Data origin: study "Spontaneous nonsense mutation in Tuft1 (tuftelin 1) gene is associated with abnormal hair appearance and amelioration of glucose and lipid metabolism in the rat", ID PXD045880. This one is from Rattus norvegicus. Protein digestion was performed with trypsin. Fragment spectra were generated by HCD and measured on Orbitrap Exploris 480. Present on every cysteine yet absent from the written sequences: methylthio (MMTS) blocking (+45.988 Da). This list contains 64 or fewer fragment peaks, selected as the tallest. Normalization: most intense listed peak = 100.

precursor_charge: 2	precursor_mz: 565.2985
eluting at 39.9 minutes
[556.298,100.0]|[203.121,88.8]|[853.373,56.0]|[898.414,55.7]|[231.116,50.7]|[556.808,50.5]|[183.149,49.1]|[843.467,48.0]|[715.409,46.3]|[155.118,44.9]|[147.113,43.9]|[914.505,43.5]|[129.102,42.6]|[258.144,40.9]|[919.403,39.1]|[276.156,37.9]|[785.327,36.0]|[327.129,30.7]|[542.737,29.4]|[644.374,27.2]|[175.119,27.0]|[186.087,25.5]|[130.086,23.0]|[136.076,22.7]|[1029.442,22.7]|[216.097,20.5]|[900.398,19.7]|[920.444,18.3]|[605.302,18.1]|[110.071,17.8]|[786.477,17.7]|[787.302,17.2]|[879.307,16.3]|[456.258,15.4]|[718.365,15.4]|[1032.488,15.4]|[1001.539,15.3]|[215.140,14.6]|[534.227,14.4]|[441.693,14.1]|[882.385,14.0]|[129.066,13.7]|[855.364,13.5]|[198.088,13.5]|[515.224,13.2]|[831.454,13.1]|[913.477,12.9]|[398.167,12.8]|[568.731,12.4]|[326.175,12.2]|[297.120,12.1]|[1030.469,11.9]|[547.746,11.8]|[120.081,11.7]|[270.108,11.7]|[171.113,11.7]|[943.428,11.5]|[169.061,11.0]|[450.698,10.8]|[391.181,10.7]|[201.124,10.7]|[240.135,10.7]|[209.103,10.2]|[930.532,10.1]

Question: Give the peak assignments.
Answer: 175.119 [y1] | 644.374 [y5] | 715.409 [y6] | 843.467 [y8] | 914.505 [y9] | 1001.539 [y10] | 216.097 [b2] | 198.088 [b2-H2O] | 270.108 [b3-NH3] | 327.129 [b4-NH3] | 398.167 [b5-NH3] | 556.298 [precursor-H2O++]

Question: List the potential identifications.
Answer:
#1 QSAGAANELLR	0.90

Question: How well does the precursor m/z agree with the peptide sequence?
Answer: Computed m/z 565.3016, giving -5.6 ppm error.